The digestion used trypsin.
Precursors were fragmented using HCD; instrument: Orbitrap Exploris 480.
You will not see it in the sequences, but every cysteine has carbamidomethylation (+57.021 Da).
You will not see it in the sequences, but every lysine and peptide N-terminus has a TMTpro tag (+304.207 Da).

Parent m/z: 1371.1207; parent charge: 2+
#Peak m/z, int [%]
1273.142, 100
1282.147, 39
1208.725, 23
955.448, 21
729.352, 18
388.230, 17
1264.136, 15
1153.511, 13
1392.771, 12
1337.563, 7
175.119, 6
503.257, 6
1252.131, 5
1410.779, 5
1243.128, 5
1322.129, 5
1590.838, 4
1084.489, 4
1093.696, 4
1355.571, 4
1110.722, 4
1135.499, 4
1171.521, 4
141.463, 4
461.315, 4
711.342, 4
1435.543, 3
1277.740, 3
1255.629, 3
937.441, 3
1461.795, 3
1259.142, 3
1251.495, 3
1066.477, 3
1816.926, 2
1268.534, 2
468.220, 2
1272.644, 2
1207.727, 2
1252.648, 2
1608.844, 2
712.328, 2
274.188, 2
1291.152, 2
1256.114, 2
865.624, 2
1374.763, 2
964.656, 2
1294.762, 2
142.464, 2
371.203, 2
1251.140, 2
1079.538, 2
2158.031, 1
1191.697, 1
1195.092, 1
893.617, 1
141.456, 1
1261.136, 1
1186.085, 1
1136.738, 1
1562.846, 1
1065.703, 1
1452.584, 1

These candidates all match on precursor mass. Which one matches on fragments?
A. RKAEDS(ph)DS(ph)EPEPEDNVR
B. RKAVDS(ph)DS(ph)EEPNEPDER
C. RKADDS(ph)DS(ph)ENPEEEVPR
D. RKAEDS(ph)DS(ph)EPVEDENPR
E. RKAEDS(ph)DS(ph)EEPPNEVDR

A = RKAEDS(ph)DS(ph)EPEPEDNVR.

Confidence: 0.99
Identified fragments: 175.119 (y1), 274.188 (y2), 371.203 (y3-NH3), 388.230 (y3), 461.315 (b1), 503.257 (y4), 711.342 (y6-H2O), 712.328 (y6-NH3), 729.352 (y6), 865.624 (a2), 893.617 (b2), 937.441 (y8-H2O), 955.448 (y8), 964.656 (b3), 1065.703 (a4), 1066.477 (y9-H2O), 1084.489 (y9), 1093.696 (b4), 1153.511 (y10-H3PO4), 1191.697 (b5-NH3), 1208.725 (b5), 1251.495 (y10), 1268.534 (y11-H3PO4), 1277.740 (b6-H3PO4), 1322.129 (prec-H3PO4++), 1392.771 (b7-H3PO4), 1435.543 (y12-H3PO4)